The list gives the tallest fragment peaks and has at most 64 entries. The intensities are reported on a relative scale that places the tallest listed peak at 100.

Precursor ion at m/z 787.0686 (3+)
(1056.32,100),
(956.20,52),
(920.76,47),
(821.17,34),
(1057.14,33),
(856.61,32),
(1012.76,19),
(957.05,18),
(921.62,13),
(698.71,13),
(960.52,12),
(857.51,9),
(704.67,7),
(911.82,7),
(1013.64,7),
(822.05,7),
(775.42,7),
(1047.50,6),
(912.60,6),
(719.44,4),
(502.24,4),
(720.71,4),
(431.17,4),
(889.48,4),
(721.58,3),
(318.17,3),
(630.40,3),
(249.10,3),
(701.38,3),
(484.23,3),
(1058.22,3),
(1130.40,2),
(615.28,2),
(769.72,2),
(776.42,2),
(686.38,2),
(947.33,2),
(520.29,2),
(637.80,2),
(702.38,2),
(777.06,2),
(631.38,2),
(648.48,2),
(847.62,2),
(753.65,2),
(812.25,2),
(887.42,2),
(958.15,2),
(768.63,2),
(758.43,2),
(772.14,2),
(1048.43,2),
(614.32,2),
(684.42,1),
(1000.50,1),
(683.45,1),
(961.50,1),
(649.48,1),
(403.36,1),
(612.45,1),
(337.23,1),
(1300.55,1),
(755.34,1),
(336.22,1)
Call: TFSLAQAAEAQQLLETSQHTGK (90%)
Calculated monoisotopic mass: 2358.1816 Da
Cleavages seen: 6 of 21
Peak annotations:
mz,ion
821.17,y15++
856.61,y16++
920.76,y17++
956.20,y18++
637.80,y18+++
1012.76,y19++
1056.32,y20++
249.10,b2
520.29,b5
719.44,b7
318.17,b3-H2O
431.17,b4-H2O
502.24,b5-H2O
630.40,b6-H2O
701.38,b7-H2O
698.71,y20-H2O+++ or y20-NH3+++

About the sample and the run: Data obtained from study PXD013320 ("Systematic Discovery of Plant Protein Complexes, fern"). organism=Ceratopteris richardii. Digestion protease: trypsin. MS instrument: Orbitrap Fusion. Expect fragment mass errors of up to 0.5 m/z.